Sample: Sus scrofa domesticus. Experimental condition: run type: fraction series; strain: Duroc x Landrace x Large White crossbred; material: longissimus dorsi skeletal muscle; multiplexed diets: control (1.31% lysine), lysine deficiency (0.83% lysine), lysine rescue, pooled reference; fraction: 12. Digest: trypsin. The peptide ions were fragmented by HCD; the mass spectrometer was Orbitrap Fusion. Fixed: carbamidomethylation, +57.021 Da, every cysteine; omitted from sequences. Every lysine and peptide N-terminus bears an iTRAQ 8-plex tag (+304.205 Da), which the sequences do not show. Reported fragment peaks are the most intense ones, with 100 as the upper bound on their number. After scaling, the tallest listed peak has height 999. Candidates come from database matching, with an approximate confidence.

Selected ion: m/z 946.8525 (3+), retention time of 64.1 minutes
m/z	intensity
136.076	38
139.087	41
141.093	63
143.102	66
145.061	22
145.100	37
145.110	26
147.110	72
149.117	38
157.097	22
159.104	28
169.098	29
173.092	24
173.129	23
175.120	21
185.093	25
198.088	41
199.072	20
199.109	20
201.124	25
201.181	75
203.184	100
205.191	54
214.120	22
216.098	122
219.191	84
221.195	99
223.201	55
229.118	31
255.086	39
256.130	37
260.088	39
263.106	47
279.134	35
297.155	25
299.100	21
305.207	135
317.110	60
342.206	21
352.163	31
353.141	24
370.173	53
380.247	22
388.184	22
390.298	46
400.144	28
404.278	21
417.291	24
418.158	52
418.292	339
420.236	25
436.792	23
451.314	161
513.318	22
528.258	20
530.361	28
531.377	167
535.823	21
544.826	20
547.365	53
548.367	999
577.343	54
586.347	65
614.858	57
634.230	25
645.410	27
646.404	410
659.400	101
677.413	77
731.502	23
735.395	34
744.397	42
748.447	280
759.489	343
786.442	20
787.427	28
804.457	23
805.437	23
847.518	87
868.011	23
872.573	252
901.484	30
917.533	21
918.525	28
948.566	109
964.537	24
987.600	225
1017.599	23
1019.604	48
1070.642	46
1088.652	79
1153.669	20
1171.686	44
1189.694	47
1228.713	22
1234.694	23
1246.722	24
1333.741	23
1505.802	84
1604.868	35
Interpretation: IIDIIDTTGSGDVNTATVAEPK
Conf.: confident
Molecular formula: C109[13C]14H208N30[15N]2O43; Mass error: -4.5 ppm; Backbone bonds with an ion: 19 of 21; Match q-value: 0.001; Measured neutral mass: 2837.536 Da
Marked peaks: 451.314 = y1, 548.367 = y2, 677.413 = y3, 748.447 = y4, 847.518 = y5, 948.566 = y6, 1019.604 = y7, 1234.694 = y9, 418.292 = b1, 531.377 = b2, 646.404 = b3, 759.489 = b4, 872.573 = b5, 987.600 = b6, 1088.652 = b7, 1189.694 = b8, 1246.722 = b9, 1333.741 = b10, 1505.802 = b12, 1604.868 = b13, 530.361 = y2-H2O, 659.400 = y3-H2O, 744.397 = y12-H2O 2+, 1070.642 = b7-H2O, 1171.686 = b8-H2O, 1228.713 = b9-H2O, 390.298 = a1, 145.061 = internal-GS, 173.092 = internal-TA, 173.129 = internal-TV-CO, 198.088 = internal-NT-H2O, 201.124 = internal-TV, 214.120 = internal-VN, 216.098 = internal-NT, 229.118 = internal-ID, 260.088 = internal-SGD, 317.110 = internal-GSGD, 388.184 = internal-NTAT